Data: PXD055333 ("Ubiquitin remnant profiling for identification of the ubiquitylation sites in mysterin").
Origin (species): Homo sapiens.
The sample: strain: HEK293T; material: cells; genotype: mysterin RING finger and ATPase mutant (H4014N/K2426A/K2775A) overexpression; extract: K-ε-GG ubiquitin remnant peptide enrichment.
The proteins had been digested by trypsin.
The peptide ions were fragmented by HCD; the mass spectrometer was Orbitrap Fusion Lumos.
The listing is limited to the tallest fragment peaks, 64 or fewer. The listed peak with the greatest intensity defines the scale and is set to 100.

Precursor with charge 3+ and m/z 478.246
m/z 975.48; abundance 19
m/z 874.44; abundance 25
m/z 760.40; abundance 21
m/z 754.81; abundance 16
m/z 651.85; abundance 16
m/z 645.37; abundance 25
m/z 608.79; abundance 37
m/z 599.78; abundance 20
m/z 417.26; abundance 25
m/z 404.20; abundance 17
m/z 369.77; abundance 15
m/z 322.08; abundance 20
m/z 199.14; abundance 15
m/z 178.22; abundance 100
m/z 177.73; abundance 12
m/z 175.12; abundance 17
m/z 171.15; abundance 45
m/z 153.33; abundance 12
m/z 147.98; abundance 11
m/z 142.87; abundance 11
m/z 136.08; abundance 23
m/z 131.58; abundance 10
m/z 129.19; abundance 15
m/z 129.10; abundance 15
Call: VVQMTNDDIK(+114.04)R - 0.99
PTMs: a diglycine remnant of ubiquitin on K10
Chemical formula: C58H101N19O21S
Monoisotopic mass: 1431.7140 Da
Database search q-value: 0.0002
Protein match: Ephrin type-A receptor 2 (EPHA2, P29317)
Labelled peaks: [(175.12, "y1"), (417.26, "y2"), (645.37, "y4"), (760.40, "y5"), (874.44, "y6"), (975.48, "y7"), (199.14, "b2"), (608.79, "y9-H2O²⁺"), (171.15, "a2")]